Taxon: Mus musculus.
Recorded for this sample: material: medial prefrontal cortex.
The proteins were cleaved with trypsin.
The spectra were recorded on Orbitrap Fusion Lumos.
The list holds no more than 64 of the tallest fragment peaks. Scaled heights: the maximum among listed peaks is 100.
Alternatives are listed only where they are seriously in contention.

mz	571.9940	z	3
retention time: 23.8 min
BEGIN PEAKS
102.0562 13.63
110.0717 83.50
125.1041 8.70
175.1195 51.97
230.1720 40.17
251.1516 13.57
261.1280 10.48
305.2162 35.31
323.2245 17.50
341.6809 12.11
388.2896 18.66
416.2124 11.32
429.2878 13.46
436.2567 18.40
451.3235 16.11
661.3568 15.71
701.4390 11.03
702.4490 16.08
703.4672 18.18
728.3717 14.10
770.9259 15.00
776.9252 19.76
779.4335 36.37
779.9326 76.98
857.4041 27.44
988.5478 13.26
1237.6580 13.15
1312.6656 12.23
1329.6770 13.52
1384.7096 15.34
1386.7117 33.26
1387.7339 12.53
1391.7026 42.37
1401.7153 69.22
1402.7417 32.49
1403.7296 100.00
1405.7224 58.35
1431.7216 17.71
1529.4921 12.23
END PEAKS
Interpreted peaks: 175.1195 = y1, 429.2878 = y4(2+), 436.2567 = b1, 857.4041 = b4, 102.0562 = immonium E, 110.0717 = immonium H, 305.2162 = tag ion
Peptide matches:
#1 [+304.2071]-MYEEHLK[+304.2071]R | almost certain, 98%
Chemical formula: C64[13C]14H126N16[15N]4O20S; Explained intensity: 23%; Bond coverage: 3 of 7; Order not shown by the fragments: Y2-E4, H5-K7